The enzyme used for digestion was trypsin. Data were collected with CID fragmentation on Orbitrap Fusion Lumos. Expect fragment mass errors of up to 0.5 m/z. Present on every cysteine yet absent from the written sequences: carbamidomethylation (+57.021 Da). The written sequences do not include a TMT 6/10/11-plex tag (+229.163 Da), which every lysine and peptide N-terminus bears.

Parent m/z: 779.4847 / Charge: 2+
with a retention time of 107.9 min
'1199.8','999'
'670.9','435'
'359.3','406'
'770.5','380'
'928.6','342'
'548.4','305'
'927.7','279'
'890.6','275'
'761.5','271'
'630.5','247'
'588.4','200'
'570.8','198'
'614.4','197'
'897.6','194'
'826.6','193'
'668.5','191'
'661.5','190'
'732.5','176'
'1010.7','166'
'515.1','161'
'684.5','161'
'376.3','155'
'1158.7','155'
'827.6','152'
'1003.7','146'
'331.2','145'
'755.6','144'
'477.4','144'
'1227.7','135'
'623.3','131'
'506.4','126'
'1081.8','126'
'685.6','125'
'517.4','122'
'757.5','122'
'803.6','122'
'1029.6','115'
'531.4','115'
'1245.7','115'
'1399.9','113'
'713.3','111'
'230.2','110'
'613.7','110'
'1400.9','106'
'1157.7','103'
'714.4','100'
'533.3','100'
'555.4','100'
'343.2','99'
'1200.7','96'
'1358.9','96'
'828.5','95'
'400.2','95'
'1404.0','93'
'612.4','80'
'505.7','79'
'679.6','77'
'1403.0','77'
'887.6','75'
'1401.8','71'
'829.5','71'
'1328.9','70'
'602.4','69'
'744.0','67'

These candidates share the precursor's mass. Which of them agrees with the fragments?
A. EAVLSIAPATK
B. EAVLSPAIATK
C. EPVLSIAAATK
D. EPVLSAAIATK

Option D. Count of matched b and y ions: 10 for A, 14 for B, 13 for C and 17 for D.

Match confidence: 0.99
Peak assignments:
* 1199.8 = y10
* 359.3 = b1
* 770.5 = p-H2O++
* 548.4 = y3
* 890.6 = y7
* 897.6 = b7
* 826.6 = b6
* 668.5 = b4
* 661.5 = y4
* 732.5 = y5
* 1010.7 = b8
* 376.3 = y1
* 1003.7 = y8
* 331.2 = a1
* 755.6 = b5
* 477.4 = y2
* 1081.8 = b9
* 803.6 = y6
* 531.4 = y3-NH3
* 555.4 = b3
* 1200.7 = y10 iso1